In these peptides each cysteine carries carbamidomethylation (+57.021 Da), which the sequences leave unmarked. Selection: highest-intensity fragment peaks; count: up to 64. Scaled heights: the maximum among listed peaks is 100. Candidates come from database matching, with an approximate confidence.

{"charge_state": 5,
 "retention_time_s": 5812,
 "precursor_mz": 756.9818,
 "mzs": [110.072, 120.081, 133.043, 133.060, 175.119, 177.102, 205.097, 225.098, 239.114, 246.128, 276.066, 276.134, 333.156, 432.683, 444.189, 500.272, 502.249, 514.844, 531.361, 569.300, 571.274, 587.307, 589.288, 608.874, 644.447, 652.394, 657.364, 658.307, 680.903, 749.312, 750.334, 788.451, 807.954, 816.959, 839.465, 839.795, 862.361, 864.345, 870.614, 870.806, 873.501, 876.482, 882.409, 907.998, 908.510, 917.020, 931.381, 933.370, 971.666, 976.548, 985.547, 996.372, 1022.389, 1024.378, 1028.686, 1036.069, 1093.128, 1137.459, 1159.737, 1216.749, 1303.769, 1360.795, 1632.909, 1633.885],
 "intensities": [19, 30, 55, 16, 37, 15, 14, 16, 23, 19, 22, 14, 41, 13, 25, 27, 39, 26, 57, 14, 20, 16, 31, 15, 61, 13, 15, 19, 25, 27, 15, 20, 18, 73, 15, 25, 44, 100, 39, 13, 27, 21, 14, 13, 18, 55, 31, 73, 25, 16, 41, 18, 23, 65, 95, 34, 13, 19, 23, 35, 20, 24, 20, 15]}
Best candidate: K[Dimethyl]ESESCDCLQGFQLTHSLGGGTGSGMGTLLISK[Dimethyl]IR
Probability correct: 0.85
Molecular formula: C159H266N46O54S3; Calculated mass: 3779.8645 Da; Bond coverage: 23 of 34; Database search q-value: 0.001; Neutral mass: 3779.873 Da; Residues the ladder does not order: K1-E4, G11-L14, G20-T22, S32-I34
Peaks accounted for:
110.072  H immonium
120.081  F immonium
133.043  C(cam) immonium
175.119  y1
177.102  internal GF-CO
205.097  internal GF
225.098  internal HS
239.114  internal TH
276.066  internal CD
276.134  internal FQ
333.156  internal QGF
502.249  b4
514.844  y9^2
531.361  y4
571.274  b5-H2O
589.288  b5
608.874  y11^2
644.447  y5
652.394  y12^2
657.364  y20^3
680.903  y13^2
749.312  b6
788.451  y16^2
807.954  y17-H2O^2
816.959  y17^2
839.465  y25^3
839.795  y25^3 13C
864.345  b7
870.614  y7
873.501  y18^2
907.998  y19-H2O^2
908.510  y19-NH3^2
917.020  y19^2
971.666  y8
976.548  y20-H2O^2
985.547  y20^2
996.372  a8
1024.378  b8
1028.686  y9
1036.069  y21^2
1137.459  b9
1159.737  y10
1216.749  y11
1303.769  y12
1360.795  y13
1632.909  y17

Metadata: The origin of the sample is Mus musculus. Experimental condition: strain: C57BL/6; material: primary cortical neurons (embryonic, 7 days in vitro); medium: neurobasal medium with B27; extract: N-terminal peptide enrichment (TAILS); fraction: fraction 2. The peptides come from proteins digested with trypsin. How were the spectra acquired? On LTQ Orbitrap, using HCD.